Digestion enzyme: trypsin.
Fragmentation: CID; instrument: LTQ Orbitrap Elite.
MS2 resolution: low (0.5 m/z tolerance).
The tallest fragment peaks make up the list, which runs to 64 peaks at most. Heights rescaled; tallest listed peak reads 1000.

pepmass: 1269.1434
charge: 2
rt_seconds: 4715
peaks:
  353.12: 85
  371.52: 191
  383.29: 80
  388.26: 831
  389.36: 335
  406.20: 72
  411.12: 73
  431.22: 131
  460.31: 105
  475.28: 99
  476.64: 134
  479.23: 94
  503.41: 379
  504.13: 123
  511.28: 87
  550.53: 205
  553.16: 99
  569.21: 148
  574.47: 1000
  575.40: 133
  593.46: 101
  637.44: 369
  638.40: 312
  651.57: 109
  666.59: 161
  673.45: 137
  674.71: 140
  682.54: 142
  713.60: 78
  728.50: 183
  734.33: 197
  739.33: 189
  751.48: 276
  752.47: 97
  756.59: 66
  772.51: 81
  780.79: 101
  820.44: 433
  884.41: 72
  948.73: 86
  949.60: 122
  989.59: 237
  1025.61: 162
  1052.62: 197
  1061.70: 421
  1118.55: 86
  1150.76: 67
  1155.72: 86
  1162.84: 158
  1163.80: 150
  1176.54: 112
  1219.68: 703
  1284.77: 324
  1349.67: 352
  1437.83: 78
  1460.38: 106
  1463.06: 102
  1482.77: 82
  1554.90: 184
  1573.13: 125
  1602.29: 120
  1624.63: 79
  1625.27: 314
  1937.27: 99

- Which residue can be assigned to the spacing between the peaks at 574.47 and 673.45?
  Delta = 98.98; match: valine (V) (residue mass 99.07).

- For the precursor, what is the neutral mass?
  2536.272 Da; that is (m/z − 1.00728) times 2.

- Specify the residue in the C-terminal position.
  R, arginine.

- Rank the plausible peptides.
  AEPLPEIYYIEGTLQM[+15.9949]VWVNR 99%

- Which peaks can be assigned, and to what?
  383.29 (a4), 388.26 (y3), 411.12 (b4), 574.47 (y4), 575.40 (y4 isotope), 637.44 (b6), 673.45 (y5), 820.44 (y6), 948.73 (y7), 1061.70 (y8), 1162.84 (y9), 1219.68 (y10), 1625.27 (y13)

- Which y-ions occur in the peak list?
  y3, y4, y5, y6, y7, y8, y9, y10 and y13.